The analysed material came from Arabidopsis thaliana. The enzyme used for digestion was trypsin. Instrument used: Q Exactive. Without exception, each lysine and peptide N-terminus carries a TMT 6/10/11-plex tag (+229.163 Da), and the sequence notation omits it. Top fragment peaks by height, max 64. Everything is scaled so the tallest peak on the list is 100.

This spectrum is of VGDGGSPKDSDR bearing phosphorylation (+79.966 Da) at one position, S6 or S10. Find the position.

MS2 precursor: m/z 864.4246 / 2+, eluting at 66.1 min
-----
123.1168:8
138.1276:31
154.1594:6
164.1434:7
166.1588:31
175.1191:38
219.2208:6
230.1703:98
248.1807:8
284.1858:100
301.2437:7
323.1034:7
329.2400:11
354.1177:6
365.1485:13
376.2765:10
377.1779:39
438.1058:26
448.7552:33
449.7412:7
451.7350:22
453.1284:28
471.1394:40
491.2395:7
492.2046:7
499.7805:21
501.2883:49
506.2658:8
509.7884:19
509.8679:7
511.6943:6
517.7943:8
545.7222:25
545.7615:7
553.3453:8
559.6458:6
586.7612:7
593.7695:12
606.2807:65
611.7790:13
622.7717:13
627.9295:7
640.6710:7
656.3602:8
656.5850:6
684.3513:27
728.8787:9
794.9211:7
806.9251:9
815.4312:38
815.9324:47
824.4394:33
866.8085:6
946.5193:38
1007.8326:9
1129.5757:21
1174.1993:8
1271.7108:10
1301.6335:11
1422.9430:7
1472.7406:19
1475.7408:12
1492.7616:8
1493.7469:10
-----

The evidence from y3 at 377.1779, y4 at 492.2046 and y6 at 946.5193 fits S6 and not S10. The modification resides on S6; written in full, VGDGGS(ph)PKDSDR.

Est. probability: 99%
Interpreted peaks:
230.17: intact tag
501.29: b3
815.93: parent-H3PO4++ isotope
377.18: y3
946.52: y6
815.43: parent-H3PO4++
175.12: y1
684.35: b6-H3PO4
1129.58: y9-H3PO4
1301.63: y11-H3PO4
329.24: b1
492.20: y4
301.24: a1